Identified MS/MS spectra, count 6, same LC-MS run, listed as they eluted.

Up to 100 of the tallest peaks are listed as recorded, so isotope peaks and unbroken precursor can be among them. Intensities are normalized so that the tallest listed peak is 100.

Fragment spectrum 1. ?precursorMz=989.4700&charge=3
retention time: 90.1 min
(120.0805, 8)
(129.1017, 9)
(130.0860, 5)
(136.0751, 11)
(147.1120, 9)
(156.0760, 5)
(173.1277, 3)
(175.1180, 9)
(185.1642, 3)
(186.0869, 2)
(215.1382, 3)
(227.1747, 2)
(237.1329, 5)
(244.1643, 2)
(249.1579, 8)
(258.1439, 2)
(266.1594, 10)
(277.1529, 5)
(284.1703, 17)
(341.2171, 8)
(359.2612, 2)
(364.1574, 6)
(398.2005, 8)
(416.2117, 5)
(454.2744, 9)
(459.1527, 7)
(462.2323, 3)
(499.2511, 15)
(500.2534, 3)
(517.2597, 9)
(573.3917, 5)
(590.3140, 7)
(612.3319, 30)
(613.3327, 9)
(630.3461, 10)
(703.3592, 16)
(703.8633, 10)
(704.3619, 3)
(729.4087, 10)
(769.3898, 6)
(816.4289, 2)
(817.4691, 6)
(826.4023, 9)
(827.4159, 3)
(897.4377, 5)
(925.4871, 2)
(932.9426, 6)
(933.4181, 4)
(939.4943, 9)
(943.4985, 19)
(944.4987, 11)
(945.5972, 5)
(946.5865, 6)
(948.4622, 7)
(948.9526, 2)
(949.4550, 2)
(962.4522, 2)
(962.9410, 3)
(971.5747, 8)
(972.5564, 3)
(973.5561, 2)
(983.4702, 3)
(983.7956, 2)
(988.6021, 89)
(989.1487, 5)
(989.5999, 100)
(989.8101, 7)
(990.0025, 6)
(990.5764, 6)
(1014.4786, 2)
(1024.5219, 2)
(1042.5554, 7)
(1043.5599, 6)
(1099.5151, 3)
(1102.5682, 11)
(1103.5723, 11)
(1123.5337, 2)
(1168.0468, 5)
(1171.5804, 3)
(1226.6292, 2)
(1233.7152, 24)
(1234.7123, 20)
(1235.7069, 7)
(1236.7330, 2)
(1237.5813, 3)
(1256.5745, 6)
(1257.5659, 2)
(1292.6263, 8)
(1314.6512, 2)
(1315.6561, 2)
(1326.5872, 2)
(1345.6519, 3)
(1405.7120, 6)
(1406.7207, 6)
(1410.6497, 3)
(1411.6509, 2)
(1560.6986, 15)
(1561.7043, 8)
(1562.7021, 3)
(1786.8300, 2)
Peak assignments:
147.11 y1 +K
284.17 y2 +H
454.27 y4 +AV
943.50 y9
1042.56 y10 +V
590.31 y11++ +H
1405.71 y13 +PE
703.36 y13++
826.40 y15++ +MD
277.15 b2 +YI
462.23 b4 +AN
769.39 b7 +LGH
939.49 b9 +GL
1102.57 b10 +Y
1314.65 b12 +PD
1560.70 b14 +MD
1786.83 b16 +PE
962.45 b17++ +H
1256.57 b23++
129.10 y1-H2O
130.09 y1-NH3
266.16 y2-H2O
925.49 y9-H2O
249.16 a2
989.15 parent+++
364.16 int PEH
459.15 int PDMD
120.08 Imm-F
136.08 Imm-Y
703.86 y13++ iso1
704.36 y13++ iso2
944.50 y9 iso1
1043.56 y10 iso1
1103.57 b10 iso1
1315.66 b12 iso1
1406.72 y13 iso1
1561.70 b14 iso1
1562.70 b14 iso2
Matches:
* YIANLGHGLYPDMDPEHVGAFVDAVHK selected as M+1 | 90%

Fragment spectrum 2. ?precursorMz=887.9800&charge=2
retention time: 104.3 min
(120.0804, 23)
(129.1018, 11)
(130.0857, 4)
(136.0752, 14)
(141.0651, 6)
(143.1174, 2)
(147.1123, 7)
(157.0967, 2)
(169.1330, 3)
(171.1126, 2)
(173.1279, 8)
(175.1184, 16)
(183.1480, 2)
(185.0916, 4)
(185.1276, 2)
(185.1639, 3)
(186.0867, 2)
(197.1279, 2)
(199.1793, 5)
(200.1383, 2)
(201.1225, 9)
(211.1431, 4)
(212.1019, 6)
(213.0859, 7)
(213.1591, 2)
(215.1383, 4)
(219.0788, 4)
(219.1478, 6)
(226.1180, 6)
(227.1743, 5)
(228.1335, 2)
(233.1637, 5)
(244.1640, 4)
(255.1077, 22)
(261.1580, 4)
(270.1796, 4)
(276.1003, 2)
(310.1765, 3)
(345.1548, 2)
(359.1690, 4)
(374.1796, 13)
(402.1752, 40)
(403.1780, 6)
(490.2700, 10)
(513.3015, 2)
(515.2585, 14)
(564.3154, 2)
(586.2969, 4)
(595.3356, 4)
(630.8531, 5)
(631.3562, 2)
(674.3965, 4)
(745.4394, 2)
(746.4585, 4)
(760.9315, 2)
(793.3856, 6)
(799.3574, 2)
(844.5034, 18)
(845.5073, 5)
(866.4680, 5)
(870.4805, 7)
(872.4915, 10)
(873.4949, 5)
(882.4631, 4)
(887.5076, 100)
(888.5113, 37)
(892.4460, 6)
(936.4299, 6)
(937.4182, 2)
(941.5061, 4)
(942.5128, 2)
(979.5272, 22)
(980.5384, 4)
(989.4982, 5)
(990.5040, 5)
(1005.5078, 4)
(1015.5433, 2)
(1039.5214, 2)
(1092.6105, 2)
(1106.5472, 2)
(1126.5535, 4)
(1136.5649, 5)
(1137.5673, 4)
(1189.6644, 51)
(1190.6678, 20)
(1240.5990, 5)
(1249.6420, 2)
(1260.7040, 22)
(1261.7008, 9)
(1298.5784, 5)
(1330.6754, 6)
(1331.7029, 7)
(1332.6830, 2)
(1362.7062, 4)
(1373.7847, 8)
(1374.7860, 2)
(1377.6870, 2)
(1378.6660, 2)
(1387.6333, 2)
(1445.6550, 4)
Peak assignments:
175.12 y1 +R
979.53 y8
490.27 y8++
1092.61 y9 +L
1189.66 y10 +P
595.34 y10++
1260.70 y11 +A
630.85 y11++
1373.78 y12 +L
760.93 y13++ +F
141.07 b1 +[Carbamyl]-P
255.11 b2 +N
402.18 b3 +F
515.26 b4 +L
586.30 b5 +A
374.18 a3
173.13 int VT-CO
183.15 int PL-CO
185.13 int LA
201.12 int VT
211.14 int PL
233.16 int FL-CO
261.16 int FL
120.08 Imm-F
403.18 b3 iso1
631.36 y11++ iso1
980.54 y8 iso1
1190.67 y10 iso1
1261.70 y11 iso1
1374.79 y12 iso1
Matches:
* [Carbamyl]-PNFLAPLPHEVTQLR | 99%

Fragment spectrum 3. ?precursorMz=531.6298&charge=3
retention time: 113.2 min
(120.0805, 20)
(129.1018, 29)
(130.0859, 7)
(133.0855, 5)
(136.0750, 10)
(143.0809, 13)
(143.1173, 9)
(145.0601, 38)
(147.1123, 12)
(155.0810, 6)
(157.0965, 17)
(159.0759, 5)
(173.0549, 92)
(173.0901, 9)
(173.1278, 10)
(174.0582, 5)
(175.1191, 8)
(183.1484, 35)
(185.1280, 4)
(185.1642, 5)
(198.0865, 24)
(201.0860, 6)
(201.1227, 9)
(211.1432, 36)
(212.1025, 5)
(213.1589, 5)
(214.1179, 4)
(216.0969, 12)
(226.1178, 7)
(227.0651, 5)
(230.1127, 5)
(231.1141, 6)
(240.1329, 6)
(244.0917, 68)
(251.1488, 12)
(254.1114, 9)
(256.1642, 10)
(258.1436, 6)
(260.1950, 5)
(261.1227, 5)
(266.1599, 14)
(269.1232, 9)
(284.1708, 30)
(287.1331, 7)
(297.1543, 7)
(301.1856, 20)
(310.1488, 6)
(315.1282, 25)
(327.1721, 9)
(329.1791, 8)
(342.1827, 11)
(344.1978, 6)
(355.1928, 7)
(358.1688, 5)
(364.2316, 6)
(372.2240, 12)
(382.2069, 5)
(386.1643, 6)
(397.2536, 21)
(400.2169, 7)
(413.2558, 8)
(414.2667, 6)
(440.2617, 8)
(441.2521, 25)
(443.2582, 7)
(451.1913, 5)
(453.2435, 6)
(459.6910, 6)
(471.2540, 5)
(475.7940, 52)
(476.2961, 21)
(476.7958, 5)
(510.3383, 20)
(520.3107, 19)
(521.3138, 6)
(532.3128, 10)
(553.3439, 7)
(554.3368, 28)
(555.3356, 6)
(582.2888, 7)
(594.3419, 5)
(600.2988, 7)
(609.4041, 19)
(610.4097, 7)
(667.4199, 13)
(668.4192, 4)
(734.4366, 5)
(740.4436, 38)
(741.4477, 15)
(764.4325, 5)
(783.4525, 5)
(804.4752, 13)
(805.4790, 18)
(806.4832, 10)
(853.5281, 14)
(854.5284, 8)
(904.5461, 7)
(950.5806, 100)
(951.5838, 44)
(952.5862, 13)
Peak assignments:
147.11 y1 +K
284.17 y2 +H
397.25 y3 +I
510.34 y4 +I
609.40 y5 +V
740.44 y6 +M
853.53 y7 +L
950.58 y8 +P
475.79 y8++
173.05 b1 +[Carbamyl]-E
244.09 b2 +A
315.13 b3 +A
386.16 b4 +A
129.10 y1-H2O
130.09 y1-NH3
266.16 y2-H2O
145.06 a1
216.10 a2
287.13 a3
358.17 a4
143.08 int AA
159.08 int AS
183.15 int LP-CO
185.16 int VI-CO
211.14 int LP
212.10 int AAS-H2O
213.16 int VI
214.12 int AAA
230.11 int AAS
231.11 int MV
240.13 int SGL-H2O
251.15 int IH
258.14 int SGL
329.18 int ASGL
342.18 int PLM
344.20 int LMV
355.19 int SGLP
364.23 int IIH
441.25 int PLMV
554.34 int PLMVI
667.42 int PLMVII
174.06 b1 iso1
476.30 y8++ iso1
476.80 y8++ iso2
555.34 int PLMVI iso1
610.41 y5 iso1
668.42 int PLMVII iso1
741.45 y6 iso1
854.53 y7 iso1
951.58 y8 iso1
952.59 y8 iso2
Matches:
* [Carbamyl]-EAAASGLPLMVIIHK | 99%

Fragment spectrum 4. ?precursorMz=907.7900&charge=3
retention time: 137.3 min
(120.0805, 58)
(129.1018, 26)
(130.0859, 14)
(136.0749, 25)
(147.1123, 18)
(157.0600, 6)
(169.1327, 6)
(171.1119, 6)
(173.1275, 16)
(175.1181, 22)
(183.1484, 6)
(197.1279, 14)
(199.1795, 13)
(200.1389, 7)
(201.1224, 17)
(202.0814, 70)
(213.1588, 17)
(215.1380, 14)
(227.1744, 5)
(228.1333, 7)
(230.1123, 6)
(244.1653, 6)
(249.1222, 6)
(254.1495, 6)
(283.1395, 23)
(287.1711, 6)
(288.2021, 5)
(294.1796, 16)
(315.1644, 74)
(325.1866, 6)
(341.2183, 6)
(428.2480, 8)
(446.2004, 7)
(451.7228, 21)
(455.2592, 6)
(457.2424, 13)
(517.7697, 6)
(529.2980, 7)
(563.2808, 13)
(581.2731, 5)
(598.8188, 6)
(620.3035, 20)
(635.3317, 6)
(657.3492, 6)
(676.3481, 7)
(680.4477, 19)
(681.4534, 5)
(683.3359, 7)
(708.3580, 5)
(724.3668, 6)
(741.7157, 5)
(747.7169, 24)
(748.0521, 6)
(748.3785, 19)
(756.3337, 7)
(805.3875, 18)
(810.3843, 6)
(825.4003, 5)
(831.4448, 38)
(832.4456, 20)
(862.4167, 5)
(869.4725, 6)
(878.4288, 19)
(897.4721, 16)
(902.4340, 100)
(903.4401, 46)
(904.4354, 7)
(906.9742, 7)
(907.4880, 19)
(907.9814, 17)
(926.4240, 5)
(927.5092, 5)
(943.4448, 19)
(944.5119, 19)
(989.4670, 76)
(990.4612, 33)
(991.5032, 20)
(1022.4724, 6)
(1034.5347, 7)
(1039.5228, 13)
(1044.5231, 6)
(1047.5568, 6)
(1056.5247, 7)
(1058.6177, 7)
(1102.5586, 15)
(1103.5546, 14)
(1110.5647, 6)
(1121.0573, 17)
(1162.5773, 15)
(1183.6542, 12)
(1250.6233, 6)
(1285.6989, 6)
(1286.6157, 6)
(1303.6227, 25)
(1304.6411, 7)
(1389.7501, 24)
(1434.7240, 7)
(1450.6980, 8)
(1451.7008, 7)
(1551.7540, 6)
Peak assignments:
147.11 y1 +K
294.18 y2 +F
457.24 y3 +Y
620.30 y4 +Y
805.39 y6 +GQ
902.43 y7 +P
451.72 y7++
989.47 y8 +S
1102.56 y9 +L
1303.62 y11 +SN
1450.70 y12 +F
1551.75 y13 +T
202.08 b2 +SN
315.16 b3 +L
428.25 b4 +L
529.30 b5 +T
657.35 b6 +Q
943.44 b9 +DNG
1056.52 b10 +I
129.10 y1-H2O
130.09 y1-NH3
1286.62 y11-NH3
926.42 b9-NH3
287.17 a3
171.11 int GI
173.13 int LS-CO
197.13 int LT-H2O
199.18 int LL-CO
200.14 int NL-CO
201.12 int LS
215.14 int LT
227.17 int LL
228.13 int NL
230.11 int TQ
249.12 int TF
283.14 int PGQ
341.22 int NLL
446.20 int PGQY
756.33 int PGQYYF
120.08 Imm-F
136.07 Imm-Y
903.44 y7 iso1
904.44 y7 iso2
1103.55 y9 iso1
1451.70 y12 iso1
Matches:
* SNLLTQDNGILTFSNLSPGQYYFK selected as M+1 | 90%

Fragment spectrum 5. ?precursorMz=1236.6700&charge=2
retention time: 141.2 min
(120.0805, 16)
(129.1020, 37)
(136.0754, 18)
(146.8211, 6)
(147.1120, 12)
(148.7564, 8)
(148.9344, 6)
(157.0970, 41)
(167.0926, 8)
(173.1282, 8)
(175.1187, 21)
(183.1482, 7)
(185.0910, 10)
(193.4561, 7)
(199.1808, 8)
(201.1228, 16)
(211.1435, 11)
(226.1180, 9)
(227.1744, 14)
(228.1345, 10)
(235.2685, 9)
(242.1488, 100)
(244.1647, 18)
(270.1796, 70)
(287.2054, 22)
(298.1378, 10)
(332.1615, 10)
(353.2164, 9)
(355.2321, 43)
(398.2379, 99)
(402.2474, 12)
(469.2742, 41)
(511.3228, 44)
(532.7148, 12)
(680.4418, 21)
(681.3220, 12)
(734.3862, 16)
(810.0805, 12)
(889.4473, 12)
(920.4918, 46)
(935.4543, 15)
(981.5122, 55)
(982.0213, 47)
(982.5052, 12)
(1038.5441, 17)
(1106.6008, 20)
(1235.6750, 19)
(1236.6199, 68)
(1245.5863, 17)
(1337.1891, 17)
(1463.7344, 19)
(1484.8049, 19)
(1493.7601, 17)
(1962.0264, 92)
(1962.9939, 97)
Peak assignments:
147.11 y1 +K
244.16 y2 +P
469.27 y4 +PQ
734.39 y6 +HQ
920.49 y8 +SV
1106.60 y10 +SV
1962.03 y18
981.51 y18++
157.10 b1 +[Carbamyl]-L
270.18 b2 +L
398.24 b3 +Q
511.32 b4 +L
129.10 a1
173.13 int IS-CO
183.15 int LP-CO
185.09 int PS
201.12 int IS
211.14 int LP
226.12 int QP
228.13 int NI
242.15 int LQ
355.23 int LQL
982.02 y18++ iso1
Matches:
* [Carbamyl]-LLQLPSTTIENISVSVHQPQPK | 90%

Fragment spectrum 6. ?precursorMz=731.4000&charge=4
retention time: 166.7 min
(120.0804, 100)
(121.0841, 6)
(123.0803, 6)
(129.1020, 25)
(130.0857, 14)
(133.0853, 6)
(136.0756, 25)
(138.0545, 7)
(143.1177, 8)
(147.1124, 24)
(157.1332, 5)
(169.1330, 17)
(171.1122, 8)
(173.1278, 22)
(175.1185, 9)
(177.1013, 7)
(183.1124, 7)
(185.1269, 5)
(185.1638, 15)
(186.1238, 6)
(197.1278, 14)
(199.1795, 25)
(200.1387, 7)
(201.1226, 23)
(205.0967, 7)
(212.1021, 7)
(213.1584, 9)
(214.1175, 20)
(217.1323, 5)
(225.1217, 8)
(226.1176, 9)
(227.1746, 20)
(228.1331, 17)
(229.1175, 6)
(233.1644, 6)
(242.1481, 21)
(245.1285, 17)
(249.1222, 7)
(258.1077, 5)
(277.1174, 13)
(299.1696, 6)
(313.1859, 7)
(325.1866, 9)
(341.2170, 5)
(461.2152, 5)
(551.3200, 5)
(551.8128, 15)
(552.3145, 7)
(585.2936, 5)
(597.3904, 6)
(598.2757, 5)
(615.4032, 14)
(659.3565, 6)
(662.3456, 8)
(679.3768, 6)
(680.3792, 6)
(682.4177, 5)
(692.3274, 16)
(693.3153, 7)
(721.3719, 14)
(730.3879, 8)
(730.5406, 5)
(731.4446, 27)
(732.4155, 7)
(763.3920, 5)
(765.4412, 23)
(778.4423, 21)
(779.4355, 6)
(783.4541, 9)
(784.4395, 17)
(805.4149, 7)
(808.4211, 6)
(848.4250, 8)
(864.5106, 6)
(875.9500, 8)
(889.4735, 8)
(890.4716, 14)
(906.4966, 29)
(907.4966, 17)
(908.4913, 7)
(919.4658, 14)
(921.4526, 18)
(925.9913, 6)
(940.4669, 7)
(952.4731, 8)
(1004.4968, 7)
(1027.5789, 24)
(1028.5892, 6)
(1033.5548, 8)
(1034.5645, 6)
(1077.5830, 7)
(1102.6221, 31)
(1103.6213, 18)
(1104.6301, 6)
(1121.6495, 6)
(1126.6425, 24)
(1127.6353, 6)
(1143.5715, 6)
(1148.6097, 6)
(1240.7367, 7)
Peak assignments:
147.11 y1 +K
551.32 y4 +QYI
679.38 y5 +Q
778.44 y6 +V
906.50 y7 +Q
1102.62 y9 +PV
551.81 y9++
682.42 b6
783.45 b7 +T
1027.58 b9 +PF
1126.64 b10 +V
129.10 y1-H2O
130.09 y1-NH3
662.35 y5-NH3
889.47 y7-NH3
890.47 y15-NH3++
765.44 b7-H2O
325.19 int PVQ
552.31 int PVQVQ
120.08 Imm-F
136.08 Imm-Y
121.08 Imm-F iso1
907.50 y7 iso1
1028.59 b9 iso1
1103.62 y9 iso1
1104.63 y9 iso2
Matches:
* KLTPELTPFVLFTGFEPVQVQQYIK | 90%

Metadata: The sample is from Homo sapiens. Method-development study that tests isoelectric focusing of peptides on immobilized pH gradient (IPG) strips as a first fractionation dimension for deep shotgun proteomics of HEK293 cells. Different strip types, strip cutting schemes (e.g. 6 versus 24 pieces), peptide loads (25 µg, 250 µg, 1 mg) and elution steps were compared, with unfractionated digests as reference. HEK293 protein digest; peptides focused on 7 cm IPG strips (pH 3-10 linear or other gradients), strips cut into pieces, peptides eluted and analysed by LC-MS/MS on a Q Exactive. The sample: run type: fraction series; strain: HEK293; material: cells; dose: 1 mg peptide; fraction: 03. Cleaved with trypsin. Acquired with HCD fragmentation.